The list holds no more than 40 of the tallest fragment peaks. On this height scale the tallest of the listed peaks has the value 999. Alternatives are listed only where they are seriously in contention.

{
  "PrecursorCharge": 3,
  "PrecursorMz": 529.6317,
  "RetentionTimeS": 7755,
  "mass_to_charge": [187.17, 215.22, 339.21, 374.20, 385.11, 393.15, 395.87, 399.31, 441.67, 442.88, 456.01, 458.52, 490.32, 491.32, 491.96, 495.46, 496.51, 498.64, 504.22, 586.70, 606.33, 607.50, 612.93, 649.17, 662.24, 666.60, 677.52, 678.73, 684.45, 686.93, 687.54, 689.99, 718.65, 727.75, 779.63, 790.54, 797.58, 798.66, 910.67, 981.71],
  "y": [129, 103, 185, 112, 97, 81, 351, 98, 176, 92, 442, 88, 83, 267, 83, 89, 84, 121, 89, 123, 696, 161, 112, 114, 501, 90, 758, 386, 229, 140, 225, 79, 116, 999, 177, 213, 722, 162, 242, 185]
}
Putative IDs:
#1 TLGIGELIIAVNKMD 0.99
Mods: none; Calculated mass: 1585.8749 Da; Explained intensity: 75%; Bonds covered: 8 of 14; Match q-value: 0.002; Precursor neutral mass: 1585.873 Da
Peak identities: a2 at 187.17; b2 at 215.22; y6++ at 339.21; y3 at 393.15; y7++ at 395.87; b8++ at 399.31; b9++ at 456.01; y4-NH3 at 490.32; b10++ at 491.32; y5 at 606.33; y5 M+1 at 607.50; b13++ at 662.24; y6 at 677.52; b7 at 684.45; y13++ at 686.93; b14-H2O++ at 718.65; b14++ at 727.75; y7 at 790.54; b8 at 797.58; b8 M+1 at 798.66; b9 at 910.67; b10 at 981.71

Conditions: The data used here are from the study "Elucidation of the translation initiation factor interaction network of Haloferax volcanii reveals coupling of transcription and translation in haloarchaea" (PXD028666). Sample origin: Haloferax volcanii. Experimental condition: material: cytoplasmic extract, nickel affinity eluate; extract: His6-tag co-affinity isolation, tryptic digest. Protease for the digest: trypsin. Acquisition: CID on LTQ Orbitrap Velos. MS2 resolution: low (0.5 m/z tolerance).